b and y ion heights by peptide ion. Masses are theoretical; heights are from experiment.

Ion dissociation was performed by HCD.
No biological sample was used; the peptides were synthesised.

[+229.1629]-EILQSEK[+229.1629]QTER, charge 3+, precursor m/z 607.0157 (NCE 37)
175.119[1000] <y1>
304.162[71] <y2>
359.213[286] <b1>
445.766[143] <y5++>
472.297[428] <b2>
553.804[143] <y7++>
585.381[286] <b3>
617.833[143] <y8++>
643.890[214] <b7++>
674.375[214] <y9++>
707.919[214] <b8++>
713.440[143] <b4>
730.917[214] <y10++>
758.443[143] <b9++>
800.472[143] <b5>
822.964[571] <b10++>
1106.600[143] <y7>

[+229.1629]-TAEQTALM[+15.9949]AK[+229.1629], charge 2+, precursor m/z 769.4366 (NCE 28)
331.218[750] <b1>
376.276[860] <y1>
402.255[620] <b2>
447.313[840] <y2>
531.298[1000] <b3>
594.348[480] <y3>
659.356[820] <b4>
707.432[390] <y4>
778.469[400] <y5>
831.441[680] <b6>
879.517[300] <y6>
944.525[710] <b7>
1007.576[370] <y7>
1091.560[190] <b8>
1136.618[200] <y8>
1162.598[150] <b9>
1207.655[180] <y9>

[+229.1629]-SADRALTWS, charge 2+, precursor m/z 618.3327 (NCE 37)
106.050[56] <y1>
292.129[370] <y2>
317.202[222] <b1>
330.187[611] <b4++>
365.706[222] <b5++>
388.239[185] <b2>
393.177[37] <y3>
422.248[259] <b6++>
472.772[685] <b7++>
503.266[1000] <b3>
565.811[704] <b8++>
659.367[93] <b4>
730.405[56] <b5>
733.399[907] <y6>
843.489[93] <b6>
848.426[93] <y7>
919.463[259] <y8>
944.536[278] <b7>

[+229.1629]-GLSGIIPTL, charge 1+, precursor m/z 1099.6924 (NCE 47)
233.150[60] <y2>
287.192[660] <b1>
330.202[20] <y3>
400.276[470] <b2>
487.308[850] <b3>
544.329[1000] <b4>
657.413[60] <b5>

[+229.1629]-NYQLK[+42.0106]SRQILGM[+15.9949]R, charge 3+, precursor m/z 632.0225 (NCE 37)
175.119[1000] <y1>
344.213[450] <b1>
379.176[110] <y3>
459.766[70] <b5++>
492.260[90] <y4>
507.276[370] <b2>
581.333[500] <b7++>
605.344[750] <y5>
635.335[830] <b3>
645.362[710] <b8++>
701.904[670] <b9++>
733.403[80] <y6>
748.419[590] <b4>
758.446[490] <b10++>
786.957[880] <b11++>
860.474[60] <b12++>
918.525[240] <b5>
1005.557[70] <b6>

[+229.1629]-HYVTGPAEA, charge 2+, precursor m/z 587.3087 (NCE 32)
219.098[110] <y2>
290.135[30] <y3>
365.708[40] <b4++>
367.229[290] <b1>
387.187[290] <y4>
394.219[630] <b5++>
442.745[890] <b6++>
444.209[130] <y5>
478.264[650] <b7++>
530.292[500] <b2>
542.785[290] <b8++>
545.257[110] <y6>
629.361[860] <b3>
730.409[630] <b4>
787.430[1000] <b5>
884.483[30] <b6>
955.520[300] <b7>
1084.562[30] <b8>

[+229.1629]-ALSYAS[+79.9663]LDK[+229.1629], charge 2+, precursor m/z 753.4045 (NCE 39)
301.207[620] <b1>
376.276[1000] <y1>
414.291[360] <b2>
491.303[120] <y2>
501.323[350] <b3>
604.387[70] <y3>
664.387[160] <b4>
735.424[120] <b5>

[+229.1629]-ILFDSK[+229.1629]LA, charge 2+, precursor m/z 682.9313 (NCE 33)
343.254[850] <b1>
456.338[420] <b2>
560.397[60] <y3>
581.865[430] <b6++>
603.407[150] <b3>
638.407[500] <b7++>
647.429[1000] <y4>
718.434[680] <b4>
762.456[190] <y5>
805.466[40] <b5>
909.524[240] <y6>
1022.608[370] <y7>

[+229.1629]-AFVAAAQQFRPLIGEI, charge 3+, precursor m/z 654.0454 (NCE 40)
132.102[400] <y1>
301.207[340] <b1>
448.276[520] <b2>
547.344[670] <b3>
618.381[1000] <b4>
660.375[160] <b10++>
689.418[870] <b5>
760.456[220] <b6>
765.443[370] <b12++>
797.488[110] <y7>
821.985[70] <b13++>
850.496[130] <b14++>
888.514[110] <b7>
915.017[80] <b15++>
944.556[120] <y8>
1072.615[90] <y9>

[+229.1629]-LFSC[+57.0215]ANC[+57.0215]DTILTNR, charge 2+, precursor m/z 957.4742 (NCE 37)
175.119[450] <y1>
289.162[130] <y2>
343.254[980] <b1>
390.210[170] <y3>
490.323[470] <b2>
503.294[180] <y4>
577.355[250] <b3>
616.378[120] <y5>
717.425[1000] <y6>
737.385[280] <b4>
808.422[230] <b5>
832.452[90] <y7>
922.465[260] <b6>
992.483[90] <y8>
1082.496[60] <b7>
1106.526[120] <y9>
1177.563[140] <y10>
1197.523[350] <b8>
1298.571[190] <b9>
1337.594[100] <y11>
1411.655[70] <b10>
1424.626[230] <y12>
1524.739[30] <b11>
1571.694[280] <y13>
1739.829[60] <b13>

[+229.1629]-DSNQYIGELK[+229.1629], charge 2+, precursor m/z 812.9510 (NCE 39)
345.197[920] <b1>
376.276[1000] <y1>
432.229[320] <b2>
489.360[660] <y2>
546.272[570] <b3>
618.402[130] <y3>
674.331[980] <b4>
675.424[700] <y4>
788.508[290] <y5>
837.394[730] <b5>
950.478[240] <b6>
951.571[170] <y6>
1007.500[130] <b7>
1079.630[40] <y7>
1136.542[190] <b8>
1193.673[20] <y8>
1249.626[60] <b9>
1280.705[50] <y9>

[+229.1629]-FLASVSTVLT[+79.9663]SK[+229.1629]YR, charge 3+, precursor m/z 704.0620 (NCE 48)
175.119[760] <y1>
338.182[90] <y2>
377.239[1000] <b1>
391.740[130] <y4++>
490.323[740] <b2>
561.360[690] <b3>
648.392[960] <b4>
695.440[50] <y3>
747.460[180] <b5>
782.472[110] <y4>
834.492[190] <b6>